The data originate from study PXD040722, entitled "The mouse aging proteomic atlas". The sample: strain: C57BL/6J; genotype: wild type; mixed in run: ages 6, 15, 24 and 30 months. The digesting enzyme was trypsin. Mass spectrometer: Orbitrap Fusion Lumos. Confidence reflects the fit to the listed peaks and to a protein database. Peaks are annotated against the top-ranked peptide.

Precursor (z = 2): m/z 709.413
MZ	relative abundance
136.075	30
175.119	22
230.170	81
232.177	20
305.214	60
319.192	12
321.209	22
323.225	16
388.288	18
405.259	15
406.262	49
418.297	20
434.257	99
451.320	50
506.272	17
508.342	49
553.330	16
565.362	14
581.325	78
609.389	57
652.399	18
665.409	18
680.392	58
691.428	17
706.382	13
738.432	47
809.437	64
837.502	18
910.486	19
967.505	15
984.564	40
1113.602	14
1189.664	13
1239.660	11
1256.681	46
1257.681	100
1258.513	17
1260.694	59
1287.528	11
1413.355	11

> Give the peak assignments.
y1 +K[TMTpro] (451.320), y2 +G (508.342), y3 +T (609.389), y4 +E (738.432), y5 +V (837.502), y6 +F (984.564), b1 +[TMTpro]-E (434.257), b2 +F (581.325), b3 +V (680.392), b4 +E (809.437), b5 +T (910.486), b6 +G (967.505), a1 (406.262), a2 (553.330), a3 (652.399), tag ion (305.214)

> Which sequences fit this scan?
[TMTpro]-EFVETGK[TMTpro]
P(correct): 99%
Not ruled out: -